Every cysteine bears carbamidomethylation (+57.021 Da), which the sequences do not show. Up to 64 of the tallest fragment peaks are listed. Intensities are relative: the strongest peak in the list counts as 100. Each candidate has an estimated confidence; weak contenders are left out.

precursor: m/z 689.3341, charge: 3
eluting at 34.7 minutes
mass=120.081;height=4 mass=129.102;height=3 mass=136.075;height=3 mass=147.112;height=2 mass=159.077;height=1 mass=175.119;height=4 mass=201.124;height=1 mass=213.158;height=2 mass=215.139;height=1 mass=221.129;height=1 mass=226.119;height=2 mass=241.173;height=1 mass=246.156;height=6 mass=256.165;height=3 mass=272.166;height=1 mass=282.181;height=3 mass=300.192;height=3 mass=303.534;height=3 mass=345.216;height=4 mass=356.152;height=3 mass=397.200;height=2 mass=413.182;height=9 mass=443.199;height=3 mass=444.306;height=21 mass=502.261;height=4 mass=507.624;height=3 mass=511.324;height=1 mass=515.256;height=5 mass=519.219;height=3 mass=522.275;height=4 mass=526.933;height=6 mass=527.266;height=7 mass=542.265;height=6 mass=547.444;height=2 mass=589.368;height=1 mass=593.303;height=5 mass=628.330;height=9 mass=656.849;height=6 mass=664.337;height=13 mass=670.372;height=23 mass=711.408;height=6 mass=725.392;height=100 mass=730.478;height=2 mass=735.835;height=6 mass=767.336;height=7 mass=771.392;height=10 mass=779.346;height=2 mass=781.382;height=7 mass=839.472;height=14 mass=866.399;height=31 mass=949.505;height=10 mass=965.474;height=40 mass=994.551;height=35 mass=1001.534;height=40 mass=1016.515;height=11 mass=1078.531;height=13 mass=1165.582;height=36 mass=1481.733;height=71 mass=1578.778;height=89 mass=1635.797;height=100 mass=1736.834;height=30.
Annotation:
- imm. F, 120.081
- y1, 175.119
- b4-H2O, 413.182
- y11^2, 628.330
- y7, 771.392
- y14-NH3^2, 781.382
- y13, 1481.733
- y14, 1578.778
- y15, 1635.797
- y16, 1736.834
Putative peptide: (pyro)-QAFTGPPENVRDHVMAASR 0.90
Theoretical neutral mass: 2064.9800 Da | Precursor error: +0.2 ppm | Explained intensity: 39% | Bond coverage: 7 of 18 | Protein: Eukaryotic translation initiation factor 3 subunit C (CHLRE_04g217550v5, A0A2K3DTD5) | Precursor neutral mass: 2064.980 Da | Stretches of unproven order: Q1-F3, P7-E8, N9-D12, H13-S18

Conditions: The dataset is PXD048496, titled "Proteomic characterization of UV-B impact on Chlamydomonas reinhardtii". The material is from Chlamydomonas reinhardtii. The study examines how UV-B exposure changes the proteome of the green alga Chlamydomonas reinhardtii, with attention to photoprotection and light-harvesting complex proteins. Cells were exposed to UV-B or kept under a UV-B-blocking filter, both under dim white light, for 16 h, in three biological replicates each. Enzyme: trypsin. Spectrometer: Q Exactive HF.